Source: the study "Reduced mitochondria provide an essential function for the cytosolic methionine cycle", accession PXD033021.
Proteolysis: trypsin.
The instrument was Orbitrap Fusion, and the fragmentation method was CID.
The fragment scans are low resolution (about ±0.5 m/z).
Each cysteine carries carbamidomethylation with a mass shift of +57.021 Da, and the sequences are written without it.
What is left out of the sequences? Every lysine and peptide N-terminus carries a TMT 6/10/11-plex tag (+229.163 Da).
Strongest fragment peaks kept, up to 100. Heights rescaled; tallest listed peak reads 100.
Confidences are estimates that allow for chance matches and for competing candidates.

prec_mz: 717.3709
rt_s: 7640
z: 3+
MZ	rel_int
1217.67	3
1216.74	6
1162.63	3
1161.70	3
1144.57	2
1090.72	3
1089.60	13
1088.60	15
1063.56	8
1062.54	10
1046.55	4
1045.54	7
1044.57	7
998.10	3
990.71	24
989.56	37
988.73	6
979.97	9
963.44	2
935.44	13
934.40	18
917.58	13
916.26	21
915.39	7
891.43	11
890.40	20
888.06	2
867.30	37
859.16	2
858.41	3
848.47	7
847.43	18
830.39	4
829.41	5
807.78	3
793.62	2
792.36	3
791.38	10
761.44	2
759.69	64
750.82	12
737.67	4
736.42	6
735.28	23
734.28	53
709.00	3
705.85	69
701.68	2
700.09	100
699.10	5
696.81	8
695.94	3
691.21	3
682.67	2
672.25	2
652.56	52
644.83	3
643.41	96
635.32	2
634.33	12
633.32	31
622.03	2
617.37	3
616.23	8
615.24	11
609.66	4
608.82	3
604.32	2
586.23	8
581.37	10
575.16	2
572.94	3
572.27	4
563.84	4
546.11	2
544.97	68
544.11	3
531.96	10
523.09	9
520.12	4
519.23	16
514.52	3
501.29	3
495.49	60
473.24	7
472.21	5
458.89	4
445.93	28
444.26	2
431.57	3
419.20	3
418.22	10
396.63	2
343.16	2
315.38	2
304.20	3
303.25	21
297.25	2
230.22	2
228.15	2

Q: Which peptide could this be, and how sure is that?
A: DVMTDVVVQSLTNTDQR
Certainty: 99%

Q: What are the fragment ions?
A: [(700.09, "b11-H2O 2+"), (643.41, "b10-H2O 2+"), (544.97, "b8 2+"), (759.69, "b12 2+"), (495.49, "b7 2+"), (734.28, "y6"), (652.56, "b10 2+"), (867.30, "b14 2+"), (989.56, "b7"), (633.32, "y5"), (445.93, "b6 2+"), (990.71, "b7 13C"), (735.28, "y6 13C"), (303.25, "y2"), (890.40, "b6"), (934.40, "y8"), (847.43, "y7"), (519.23, "y4"), (1088.60, "b8"), (935.44, "y8 13C"), (634.33, "y5 13C"), (891.43, "b6 13C"), (615.24, "y5-H2O"), (791.38, "b5"), (531.96, "y9 2+"), (581.37, "y10 2+"), (418.22, "y3"), (1062.54, "y9"), (979.97, "b16-H2O 2+ or b16-NH3 2+"), (1063.56, "y9 13C"), (848.47, "y7 13C"), (1216.74, "b9"), (829.41, "y7-H2O"), (520.12, "y4 13C"), (1217.67, "b9 13C"), (419.20, "y3 13C"), (608.82, "b9 2+"), (1161.70, "y10"), (1162.63, "y10 13C"), (501.29, "y4-H2O"), (792.36, "b5 13C"), (444.26, "b2")]

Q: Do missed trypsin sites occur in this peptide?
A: No.